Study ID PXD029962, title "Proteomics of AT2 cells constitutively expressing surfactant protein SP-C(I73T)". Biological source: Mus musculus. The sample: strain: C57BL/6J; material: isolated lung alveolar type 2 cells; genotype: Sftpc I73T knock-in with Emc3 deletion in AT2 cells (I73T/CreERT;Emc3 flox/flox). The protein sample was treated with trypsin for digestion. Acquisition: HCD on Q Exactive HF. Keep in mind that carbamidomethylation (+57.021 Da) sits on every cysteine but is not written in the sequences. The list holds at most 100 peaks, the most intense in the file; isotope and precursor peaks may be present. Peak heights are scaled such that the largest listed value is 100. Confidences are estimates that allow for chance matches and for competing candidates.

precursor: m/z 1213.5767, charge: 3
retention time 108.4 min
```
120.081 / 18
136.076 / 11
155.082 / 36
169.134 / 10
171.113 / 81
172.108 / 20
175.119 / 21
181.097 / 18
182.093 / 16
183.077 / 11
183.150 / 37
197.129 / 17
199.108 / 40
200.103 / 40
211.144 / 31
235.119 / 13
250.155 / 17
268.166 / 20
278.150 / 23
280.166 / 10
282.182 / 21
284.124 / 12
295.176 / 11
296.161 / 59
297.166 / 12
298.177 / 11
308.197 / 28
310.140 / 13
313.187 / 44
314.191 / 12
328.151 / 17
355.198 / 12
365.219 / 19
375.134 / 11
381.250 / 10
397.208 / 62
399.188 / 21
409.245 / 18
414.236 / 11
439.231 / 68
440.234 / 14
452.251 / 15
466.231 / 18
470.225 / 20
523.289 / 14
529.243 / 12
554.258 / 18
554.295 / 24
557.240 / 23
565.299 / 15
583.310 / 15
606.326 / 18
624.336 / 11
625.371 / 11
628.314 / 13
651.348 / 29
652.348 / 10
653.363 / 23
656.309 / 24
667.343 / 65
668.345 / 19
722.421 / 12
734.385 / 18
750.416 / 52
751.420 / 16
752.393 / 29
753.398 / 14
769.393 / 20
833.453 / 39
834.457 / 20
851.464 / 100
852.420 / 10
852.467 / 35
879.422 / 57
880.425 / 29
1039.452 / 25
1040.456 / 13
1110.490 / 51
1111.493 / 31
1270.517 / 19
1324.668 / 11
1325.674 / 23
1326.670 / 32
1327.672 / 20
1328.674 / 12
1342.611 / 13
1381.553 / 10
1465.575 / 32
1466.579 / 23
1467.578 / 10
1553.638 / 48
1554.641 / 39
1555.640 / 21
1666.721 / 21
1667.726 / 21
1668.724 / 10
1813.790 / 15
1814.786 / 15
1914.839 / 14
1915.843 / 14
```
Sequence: unknown